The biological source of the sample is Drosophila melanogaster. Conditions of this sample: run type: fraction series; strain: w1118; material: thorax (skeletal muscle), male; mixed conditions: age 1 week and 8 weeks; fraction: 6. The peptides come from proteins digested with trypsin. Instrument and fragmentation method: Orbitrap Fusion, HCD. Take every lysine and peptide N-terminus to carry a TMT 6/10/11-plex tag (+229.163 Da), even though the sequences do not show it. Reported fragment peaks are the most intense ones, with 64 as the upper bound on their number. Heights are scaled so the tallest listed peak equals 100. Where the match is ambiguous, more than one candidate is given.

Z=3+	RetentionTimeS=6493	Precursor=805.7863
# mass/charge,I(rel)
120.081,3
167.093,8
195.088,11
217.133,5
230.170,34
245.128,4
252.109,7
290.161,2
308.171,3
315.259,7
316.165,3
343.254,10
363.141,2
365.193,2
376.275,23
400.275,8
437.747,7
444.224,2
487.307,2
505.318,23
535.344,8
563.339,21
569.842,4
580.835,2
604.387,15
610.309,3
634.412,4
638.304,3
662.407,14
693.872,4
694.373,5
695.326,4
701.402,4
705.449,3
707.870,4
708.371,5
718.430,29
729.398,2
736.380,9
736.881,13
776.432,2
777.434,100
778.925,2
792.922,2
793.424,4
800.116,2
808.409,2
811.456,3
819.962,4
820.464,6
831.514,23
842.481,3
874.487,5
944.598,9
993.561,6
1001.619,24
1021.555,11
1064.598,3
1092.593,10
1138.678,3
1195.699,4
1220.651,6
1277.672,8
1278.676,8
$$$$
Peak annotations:
376.275	y1
505.318	y2
604.387	y3
718.430	y4
831.514	y5
944.598	y6
1001.619	y7
1138.678	y8
569.842	y8²⁺
1195.699	y9
819.962	y13²⁺
343.254	b1
400.275	b2
563.339	b3
662.407	b4
777.434	b5
874.487	b6
1021.555	b7
1092.593	b8
1220.651	b9
1277.672	b10
707.870	b11²⁺
736.380	b12²⁺
792.922	b13²⁺
487.307	y2-H2O
701.402	y4-NH3
811.456	y13-NH3²⁺
315.259	a1
535.344	a3
634.412	a4
993.561	a7
1064.598	a8
800.116	precursor-NH3³⁺
167.093	int. GH-CO
195.088	int. GH
217.133	int. PF-CO
245.128	int. PF
252.109	int. GHG
308.171	int. HGL
316.165	int. PFA
365.193	int. GHGL
444.224	int. PFAQ
638.304	int. PFAQGH
120.081	imm F
230.170	intact tag
708.371	b11²⁺ M+1
736.881	b12²⁺ M+1
793.424	b13²⁺ M+1
820.464	y13²⁺ M+1
1278.676	b10 M+1
Best hit: LGYVDPFAQGHGLLNVEK (confidence 0.99)
Modifications: only the fixed ones
Molecular formula: C106[13C]8H177N25[15N]2O30
Calculated mass: 2414.3364 Da
Precursor error: +0.3 ppm
Backbone bonds with an ion: 17 of 17
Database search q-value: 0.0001
Neutral mass: 2414.337 Da
Stretches of unproven order: none